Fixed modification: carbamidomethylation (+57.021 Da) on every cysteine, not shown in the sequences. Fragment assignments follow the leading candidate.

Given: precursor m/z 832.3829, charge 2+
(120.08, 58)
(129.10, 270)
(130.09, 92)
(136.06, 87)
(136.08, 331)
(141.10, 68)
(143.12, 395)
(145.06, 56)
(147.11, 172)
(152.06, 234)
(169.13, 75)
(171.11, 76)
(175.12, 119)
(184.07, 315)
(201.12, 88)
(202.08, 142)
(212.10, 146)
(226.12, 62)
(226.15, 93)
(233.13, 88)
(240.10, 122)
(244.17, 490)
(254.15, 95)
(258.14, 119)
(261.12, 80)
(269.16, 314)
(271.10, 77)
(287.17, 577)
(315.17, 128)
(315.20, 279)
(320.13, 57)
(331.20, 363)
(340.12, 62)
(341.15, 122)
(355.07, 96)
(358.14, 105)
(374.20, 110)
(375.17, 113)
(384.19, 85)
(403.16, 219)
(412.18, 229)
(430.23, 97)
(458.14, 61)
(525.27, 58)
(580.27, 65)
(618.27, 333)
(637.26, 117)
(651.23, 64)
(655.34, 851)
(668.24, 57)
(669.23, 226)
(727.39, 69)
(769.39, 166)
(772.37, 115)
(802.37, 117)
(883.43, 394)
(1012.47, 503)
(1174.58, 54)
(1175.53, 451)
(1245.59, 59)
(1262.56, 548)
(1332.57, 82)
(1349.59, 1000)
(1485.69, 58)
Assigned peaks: 1349.59 is y_12; 655.34 is y_6; 287.17 is a_4; 1262.56 is y_11; 1012.47 is y_9; 244.17 is y_2; 1175.53 is y_10; 143.12 is GI-CO internal; 883.43 is y_8; 136.08 is immonium Y; 184.07 is b_3-H2O; 315.20 is y_3; 129.10 is y_1-H2O; 412.18 is PQDA internal; 147.11 is y_1; 769.39 is y_7; 212.10 is NP internal; 202.08 is b_3; 315.17 is b_4; 341.15 is PQD internal; 258.14 is SGI internal; 358.14 is ENN internal; 430.23 is y_4; 226.15 is y_2-H2O; 130.09 is y_1-NH3; 201.12 is IS internal; 384.19 is b_5-H2O; 1332.57 is y_12-NH3; 171.11 is GI internal; 340.12 is ENN-H2O internal; 226.12 is PQ internal; 145.06 is b_2
Suggested sequence: GSGISSYENNPQDAPK - secure
Theoretical neutral mass: 1662.7485 Da
Matched intensity: 69%
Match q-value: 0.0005
Taxon: Mus musculus
Observed mass: 1662.751 Da

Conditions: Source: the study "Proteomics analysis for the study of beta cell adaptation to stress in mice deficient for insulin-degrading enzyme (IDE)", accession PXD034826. The material is from Mus musculus. Conditions of this sample: strain: NOD; material: pancreatic islets. Protease: trypsin. Spectra were acquired on timsTOF. Peaks come from MaxQuant's processed lists, in which most multiply charged fragments are given as 1+.